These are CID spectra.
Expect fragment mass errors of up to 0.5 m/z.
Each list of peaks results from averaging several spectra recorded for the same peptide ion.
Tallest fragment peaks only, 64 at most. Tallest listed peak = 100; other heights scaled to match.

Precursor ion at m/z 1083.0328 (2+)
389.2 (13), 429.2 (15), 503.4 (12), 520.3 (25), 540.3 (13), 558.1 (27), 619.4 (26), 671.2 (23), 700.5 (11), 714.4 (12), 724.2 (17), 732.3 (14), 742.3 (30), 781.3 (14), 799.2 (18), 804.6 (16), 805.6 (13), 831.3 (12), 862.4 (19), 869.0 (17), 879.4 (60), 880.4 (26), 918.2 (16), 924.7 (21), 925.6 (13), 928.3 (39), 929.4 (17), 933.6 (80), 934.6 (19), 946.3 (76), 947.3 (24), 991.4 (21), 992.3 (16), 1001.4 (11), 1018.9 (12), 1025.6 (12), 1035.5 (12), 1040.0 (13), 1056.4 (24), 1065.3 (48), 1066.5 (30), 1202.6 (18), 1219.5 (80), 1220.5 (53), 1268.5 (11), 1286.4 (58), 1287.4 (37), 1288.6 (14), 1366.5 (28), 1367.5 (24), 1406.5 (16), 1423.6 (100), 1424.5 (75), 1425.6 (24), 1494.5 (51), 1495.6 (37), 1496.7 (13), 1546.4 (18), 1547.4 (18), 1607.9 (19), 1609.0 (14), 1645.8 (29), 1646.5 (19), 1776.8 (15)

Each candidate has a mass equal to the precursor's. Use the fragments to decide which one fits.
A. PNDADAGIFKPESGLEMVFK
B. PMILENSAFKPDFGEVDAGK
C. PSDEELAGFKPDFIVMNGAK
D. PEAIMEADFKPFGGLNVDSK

PSDEELAGFKPDFIVMNGAK (C).

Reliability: highly likely, 95%
Peak identities: y4 = 389.2, b4 = 429.2, y5 = 520.3, b5 = 558.1, y6 = 619.4, b6 = 671.2, y7-H2O or a7 = 714.4, b7-H2O = 724.2, y7 = 732.3, b7 = 742.3, b8-H2O = 781.3, b8 = 799.2, y15++ = 804.6, y8-NH3 = 862.4, y16++ = 869.0, y8 = 879.4, y8 isotope = 880.4, a9 = 918.2, b9-H2O = 928.3, b9-H2O isotope = 929.4, y17++ = 933.6, b9 = 946.3, b9 isotope = 947.3, b10-H2O = 1056.4, y11-NH3 = 1202.6, y11 = 1219.5, y11 isotope = 1220.5, b12-H2O = 1268.5, b12 = 1286.4, b12 isotope = 1287.4, y12 = 1366.5, y12 isotope = 1367.5, y13 = 1423.6, y13 isotope = 1424.5, y14 = 1494.5, y14 isotope = 1495.6, y15 = 1607.9, y15 isotope = 1609.0, b15 = 1645.8, b16 = 1776.8